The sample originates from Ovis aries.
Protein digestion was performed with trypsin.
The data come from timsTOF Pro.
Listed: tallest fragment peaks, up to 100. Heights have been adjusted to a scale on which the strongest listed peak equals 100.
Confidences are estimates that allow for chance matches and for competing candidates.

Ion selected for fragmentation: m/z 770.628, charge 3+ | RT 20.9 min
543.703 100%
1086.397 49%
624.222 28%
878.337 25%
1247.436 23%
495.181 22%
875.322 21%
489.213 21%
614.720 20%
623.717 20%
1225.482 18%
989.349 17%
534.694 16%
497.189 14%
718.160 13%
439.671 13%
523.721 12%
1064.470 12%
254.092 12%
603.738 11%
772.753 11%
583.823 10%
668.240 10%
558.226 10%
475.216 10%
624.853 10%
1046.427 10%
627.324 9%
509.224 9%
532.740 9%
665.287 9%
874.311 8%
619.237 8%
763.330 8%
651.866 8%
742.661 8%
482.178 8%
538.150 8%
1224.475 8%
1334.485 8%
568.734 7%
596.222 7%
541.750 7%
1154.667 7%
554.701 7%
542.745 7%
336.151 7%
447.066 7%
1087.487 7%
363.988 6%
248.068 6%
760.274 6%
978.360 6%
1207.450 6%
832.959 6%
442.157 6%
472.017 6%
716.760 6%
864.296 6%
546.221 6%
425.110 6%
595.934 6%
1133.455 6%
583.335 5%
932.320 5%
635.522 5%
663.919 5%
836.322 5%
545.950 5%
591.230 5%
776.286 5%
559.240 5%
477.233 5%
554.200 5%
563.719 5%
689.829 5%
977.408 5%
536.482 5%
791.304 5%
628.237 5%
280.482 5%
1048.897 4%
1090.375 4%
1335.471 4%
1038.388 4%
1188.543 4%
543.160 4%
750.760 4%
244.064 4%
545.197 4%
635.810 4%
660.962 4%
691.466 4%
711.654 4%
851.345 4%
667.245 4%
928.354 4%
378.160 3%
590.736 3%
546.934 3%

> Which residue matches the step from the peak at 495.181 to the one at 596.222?
Spacing 101.041 -> threonine (T), residue mass 101.048.

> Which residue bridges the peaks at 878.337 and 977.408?
That is a gap of 99.071, so it matches valine (V) (residue mass 99.068).

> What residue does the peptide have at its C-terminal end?
R, arginine.

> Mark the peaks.
495.181 -> y(3); 596.222 -> y(4); 874.311 -> y(6); 989.349 -> y(7); 1086.397 -> y(8); 543.703 -> y(8) 2+; 623.717 -> y(9) 2+; 667.245 -> y(10) 2+; 716.760 -> y(11) 2+; 878.337 -> b(7); 439.671 -> b(7) 2+; 977.408 -> b(8); 489.213 -> b(8) 2+; 1224.475 -> b(10); 776.286 -> b(13) 2+; 534.694 -> y(8)-H2O 2+; 614.720 -> y(9)-H2O 2+; 1046.427 -> b(9)-H2O; 523.721 -> b(9)-H2O 2+; 1207.450 -> b(10)-NH3; 603.738 -> b(10)-H2O 2+; 248.068 -> internal SC(+57.02); 624.222 -> y(9) 2+ M+1

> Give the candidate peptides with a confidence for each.
DVKC(+57.02)DMEVSC(+57.02)PDDYTC(+57.02)C(+57.02)R [firm]

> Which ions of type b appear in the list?
b7, b8, b10 and b13.

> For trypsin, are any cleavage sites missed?
After K3; 1 in total.